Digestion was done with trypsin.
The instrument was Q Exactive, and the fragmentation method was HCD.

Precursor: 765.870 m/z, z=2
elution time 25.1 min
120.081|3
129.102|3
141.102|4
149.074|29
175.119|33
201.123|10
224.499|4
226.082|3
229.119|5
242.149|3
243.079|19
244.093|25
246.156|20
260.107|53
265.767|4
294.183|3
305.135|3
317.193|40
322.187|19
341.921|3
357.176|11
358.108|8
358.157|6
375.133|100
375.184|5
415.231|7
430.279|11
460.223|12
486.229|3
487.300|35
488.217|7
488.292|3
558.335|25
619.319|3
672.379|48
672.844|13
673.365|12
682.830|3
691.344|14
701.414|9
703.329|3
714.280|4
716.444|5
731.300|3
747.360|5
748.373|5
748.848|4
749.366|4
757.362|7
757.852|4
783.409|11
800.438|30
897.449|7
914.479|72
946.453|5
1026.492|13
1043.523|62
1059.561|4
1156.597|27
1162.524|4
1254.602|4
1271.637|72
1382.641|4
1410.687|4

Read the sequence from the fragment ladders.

The neutral mass of the precursor (m/z 765.870, 2+) is 1529.725 Da.

Starting from water plus a proton (19.018), the y series reads from the C-terminus:
y1 175.119: +156.101 = R
y2 246.156: +71.037 = A
y3 317.193: +71.037 = A
y4 430.279: +113.086 = L/I
y5 487.300: +57.021 = G
y6 558.335: +71.035 = A
y7 672.379: +114.044 = N
y8 800.438: +128.059 = Q
y9 914.479: +114.041 = N
y10 1043.523: +129.044 = E
y11 1156.597: +113.074 = L/I
y12 1271.637: +115.040 = D
Gap from the last y ion to MH+: 259.10 = a gap consistent with C(+57.02) + V, or M + Q

b series, N-terminal end first, starting from the mass of a proton (1.007):
b2 260.107: +259.100 = a gap consistent with C(+57.02) + V, or M + Q
b3 375.133: +115.026 = D
b4 488.217: +113.084 = L/I
b6 731.300: +243.083 = a gap consistent with D + Q, or E + N, or G + W

The steps fix [259.100]DLENQNAGLAAR, where a mass stands for residues that they leave open. Any L could be I.

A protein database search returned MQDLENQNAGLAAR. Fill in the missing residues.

259.100 Da is MQ, whose residues add up to 259.099.
Peptide mass: 1529.726 Da (calculated).

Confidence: 99%
Explained peaks:
* 175.119 = y1
* 246.156 = y2
* 317.193 = y3
* 430.279 = y4
* 487.300 = y5
* 558.335 = y6
* 672.379 = y7
* 800.438 = y8
* 914.479 = y9
* 1043.523 = y10
* 1156.597 = y11
* 1271.637 = y12
* 260.107 = b2
* 375.133 = b3
* 488.217 = b4
* 731.300 = b6
* 783.409 = y8-NH3
* 897.449 = y9-NH3
* 1026.492 = y10-NH3
* 1254.602 = y12-NH3
* 691.344 = y13-H2O++
* 243.079 = b2-NH3
* 358.108 = b3-NH3
* 714.280 = b6-NH3
* 460.223 = a4
* 757.362 = precursor-NH3++
* 201.123 = DL-CO internal
* 229.119 = DL internal
* 242.149 = AGL internal
* 244.093 = QD internal
* 357.176 = QDL internal